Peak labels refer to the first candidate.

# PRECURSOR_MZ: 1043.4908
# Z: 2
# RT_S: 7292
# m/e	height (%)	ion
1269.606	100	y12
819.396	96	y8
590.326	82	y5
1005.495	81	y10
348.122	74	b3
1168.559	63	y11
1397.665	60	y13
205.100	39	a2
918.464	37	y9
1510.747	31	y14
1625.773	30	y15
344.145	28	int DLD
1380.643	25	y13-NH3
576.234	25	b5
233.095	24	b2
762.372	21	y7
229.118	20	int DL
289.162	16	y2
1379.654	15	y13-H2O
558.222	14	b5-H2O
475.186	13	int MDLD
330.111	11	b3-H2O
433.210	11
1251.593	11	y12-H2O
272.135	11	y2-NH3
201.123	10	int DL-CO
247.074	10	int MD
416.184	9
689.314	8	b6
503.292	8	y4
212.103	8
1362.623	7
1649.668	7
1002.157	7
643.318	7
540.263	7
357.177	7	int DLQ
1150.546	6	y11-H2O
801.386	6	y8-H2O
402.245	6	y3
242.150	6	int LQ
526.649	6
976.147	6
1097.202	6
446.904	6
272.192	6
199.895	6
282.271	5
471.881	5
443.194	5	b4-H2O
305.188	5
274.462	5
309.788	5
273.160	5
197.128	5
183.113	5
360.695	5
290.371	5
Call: TMDLDLQTYSVGGDSTINR
Confidence: 0.99
Calculated monoisotopic mass: 2084.9684 Da
Organism: Chlorobaculum tepidum
Order not fixed by the main ion series: T1-M2, G13-D14, N18-R19

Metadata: The sample comes from Chlorobaculum tepidum TLS. The sample: material: whole cell lysate; time: 20 hours post incubation. Proteolysis: trypsin. Fragmented using HCD.